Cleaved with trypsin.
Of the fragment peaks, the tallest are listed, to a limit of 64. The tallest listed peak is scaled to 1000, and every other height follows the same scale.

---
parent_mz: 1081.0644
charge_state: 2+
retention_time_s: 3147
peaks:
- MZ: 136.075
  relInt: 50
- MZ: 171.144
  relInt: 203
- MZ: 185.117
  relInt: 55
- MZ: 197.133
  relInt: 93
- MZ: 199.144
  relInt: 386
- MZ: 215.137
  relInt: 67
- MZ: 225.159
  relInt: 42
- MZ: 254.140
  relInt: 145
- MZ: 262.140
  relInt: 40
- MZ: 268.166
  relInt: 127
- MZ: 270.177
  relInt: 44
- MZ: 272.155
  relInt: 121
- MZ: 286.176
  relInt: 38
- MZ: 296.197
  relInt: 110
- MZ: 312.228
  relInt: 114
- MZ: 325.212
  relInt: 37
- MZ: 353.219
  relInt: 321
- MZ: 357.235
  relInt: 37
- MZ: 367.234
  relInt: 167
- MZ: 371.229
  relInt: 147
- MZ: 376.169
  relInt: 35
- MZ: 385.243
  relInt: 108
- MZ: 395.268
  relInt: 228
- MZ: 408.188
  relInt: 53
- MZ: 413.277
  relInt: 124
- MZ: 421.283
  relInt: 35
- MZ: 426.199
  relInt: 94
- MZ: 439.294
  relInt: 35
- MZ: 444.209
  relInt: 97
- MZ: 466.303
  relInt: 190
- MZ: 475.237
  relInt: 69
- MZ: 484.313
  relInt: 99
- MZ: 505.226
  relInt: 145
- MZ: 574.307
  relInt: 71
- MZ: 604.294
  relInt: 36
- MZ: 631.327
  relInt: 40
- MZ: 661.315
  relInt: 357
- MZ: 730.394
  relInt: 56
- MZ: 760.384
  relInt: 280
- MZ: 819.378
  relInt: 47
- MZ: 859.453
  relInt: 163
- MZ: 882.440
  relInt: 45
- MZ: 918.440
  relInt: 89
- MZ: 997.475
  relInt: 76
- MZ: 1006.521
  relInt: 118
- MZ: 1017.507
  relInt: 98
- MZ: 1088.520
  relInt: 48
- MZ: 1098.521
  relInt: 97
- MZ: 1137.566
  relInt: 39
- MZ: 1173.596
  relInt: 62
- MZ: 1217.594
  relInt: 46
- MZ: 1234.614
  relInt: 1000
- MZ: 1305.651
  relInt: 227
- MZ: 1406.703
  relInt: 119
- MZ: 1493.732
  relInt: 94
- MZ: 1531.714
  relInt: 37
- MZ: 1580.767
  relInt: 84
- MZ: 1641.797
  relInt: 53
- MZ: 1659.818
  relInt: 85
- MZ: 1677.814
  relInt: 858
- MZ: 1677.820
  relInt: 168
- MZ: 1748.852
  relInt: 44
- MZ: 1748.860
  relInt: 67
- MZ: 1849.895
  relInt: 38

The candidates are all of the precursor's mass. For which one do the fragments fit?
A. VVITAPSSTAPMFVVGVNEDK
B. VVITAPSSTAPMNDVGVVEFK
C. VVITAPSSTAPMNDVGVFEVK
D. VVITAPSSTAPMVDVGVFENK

Best fit: A
Matches among the b and y ions: 20 for A, 14 for B, 14 for C and 14 for D.

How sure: 0.99
Matched peaks: {"199.144": "b2+", "215.137": "internal IT", "262.140": "y2+", "268.166": "internal ITA-H2O", "286.176": "internal ITA", "312.228": "b3+", "376.169": "internal PMF", "385.243": "internal VITA", "395.268": "b4-H2O+", "413.277": "b4+", "444.209": "internal PSSTA", "466.303": "b5-H2O+", "475.237": "internal PMFV", "484.313": "b5+", "505.226": "y4+", "574.307": "internal PMFVV", "604.294": "y5+", "631.327": "internal PMFVVG", "661.315": "y6+", "760.384": "y7+", "859.453": "y8+", "1006.521": "y9+", "1137.566": "y10+", "1217.594": "y11-NH3+", "1234.614": "y11+", "1305.651": "y12+", "1406.703": "y13+", "1493.732": "y14+", "1580.767": "y15+", "1659.818": "y16-H2O+", "1677.814": "y16+", "1748.852": "y17+", "1849.895": "y18+"}